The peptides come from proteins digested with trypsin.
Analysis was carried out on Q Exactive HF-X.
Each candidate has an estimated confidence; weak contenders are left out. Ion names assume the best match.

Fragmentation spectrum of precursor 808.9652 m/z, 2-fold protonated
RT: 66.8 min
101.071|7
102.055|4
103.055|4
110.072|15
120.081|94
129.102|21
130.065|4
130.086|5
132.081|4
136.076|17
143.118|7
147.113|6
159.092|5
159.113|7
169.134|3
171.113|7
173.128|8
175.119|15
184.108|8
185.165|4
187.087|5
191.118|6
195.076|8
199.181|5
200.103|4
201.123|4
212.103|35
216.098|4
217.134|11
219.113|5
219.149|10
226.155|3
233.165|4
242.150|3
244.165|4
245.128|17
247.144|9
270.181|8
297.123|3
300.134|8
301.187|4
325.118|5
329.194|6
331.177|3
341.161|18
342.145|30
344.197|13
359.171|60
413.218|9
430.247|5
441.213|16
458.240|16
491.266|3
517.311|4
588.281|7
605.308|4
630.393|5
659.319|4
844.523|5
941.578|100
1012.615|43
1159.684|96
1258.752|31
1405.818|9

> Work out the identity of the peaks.
941.58 -> y9 | 1159.68 -> y11 | 120.08 -> F immonium | 359.17 -> b3 | 1012.62 -> y10 | 212.10 -> b2 | 1258.75 -> y12 | 342.15 -> b3-NH3 | 341.16 -> b3-H2O | 245.13 -> internal-PF | 441.21 -> b4-NH3 | 458.24 -> b4 | 175.12 -> y1 | 344.20 -> internal-PFV | 217.13 -> internal-PF-CO | 219.15 -> internal-FV-CO | 1405.82 -> y13 | 247.14 -> internal-FV | 195.08 -> b2-NH3 | 184.11 -> a2 | 173.13 -> internal-TV-CO | 171.11 -> internal-VA | 143.12 -> internal-VA-CO | 588.28 -> b5-NH3 | 191.12 -> internal-FA-CO | 630.39 -> y6 | 219.11 -> internal-FA | 844.52 -> y8 | 430.25 -> a4 | 517.31 -> y5 | 201.12 -> internal-TV | 659.32 -> b6-NH3 | 605.31 -> b5 | 491.27 -> internal-PFVF | 331.18 -> a3 | 242.15 -> internal-VAA

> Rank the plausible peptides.
1. NPFVFAPTLLTVAAR (99%)